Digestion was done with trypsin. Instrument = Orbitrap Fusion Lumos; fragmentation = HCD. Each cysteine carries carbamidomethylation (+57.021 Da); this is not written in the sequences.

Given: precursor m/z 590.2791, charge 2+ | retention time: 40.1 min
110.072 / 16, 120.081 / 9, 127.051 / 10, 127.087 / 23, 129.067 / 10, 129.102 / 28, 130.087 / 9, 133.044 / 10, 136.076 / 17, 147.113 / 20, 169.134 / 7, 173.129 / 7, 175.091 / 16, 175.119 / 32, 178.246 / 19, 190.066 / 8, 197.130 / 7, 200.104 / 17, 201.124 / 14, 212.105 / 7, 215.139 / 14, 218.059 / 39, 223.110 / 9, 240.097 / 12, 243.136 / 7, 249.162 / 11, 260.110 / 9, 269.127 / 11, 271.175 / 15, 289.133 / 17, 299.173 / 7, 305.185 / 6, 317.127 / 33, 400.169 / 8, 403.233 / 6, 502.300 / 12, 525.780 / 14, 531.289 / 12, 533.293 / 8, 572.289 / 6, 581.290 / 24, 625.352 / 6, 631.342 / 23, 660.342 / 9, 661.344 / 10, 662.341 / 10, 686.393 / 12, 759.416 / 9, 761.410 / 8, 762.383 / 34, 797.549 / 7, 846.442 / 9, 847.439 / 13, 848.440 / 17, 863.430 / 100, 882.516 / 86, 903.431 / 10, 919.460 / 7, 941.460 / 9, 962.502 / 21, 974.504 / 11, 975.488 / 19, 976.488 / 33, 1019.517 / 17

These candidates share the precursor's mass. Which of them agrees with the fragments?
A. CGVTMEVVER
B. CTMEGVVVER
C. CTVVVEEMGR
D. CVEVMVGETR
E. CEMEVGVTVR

Chosen: A (CGVTMEVVER). b and y ions that find a matching peak: 10 for A, 4 for B, 2 for C, 3 for D and 2 for E.

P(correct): 0.99
Assigned peaks: y7 863.43, b2 218.06, y6 762.38, b3 317.13, y1 175.12, y5 631.34, y8 962.50, y9 1019.52, a3 289.13, y4 502.30, a1 133.04, a2 190.07, b4-H2O 400.17, y3 403.23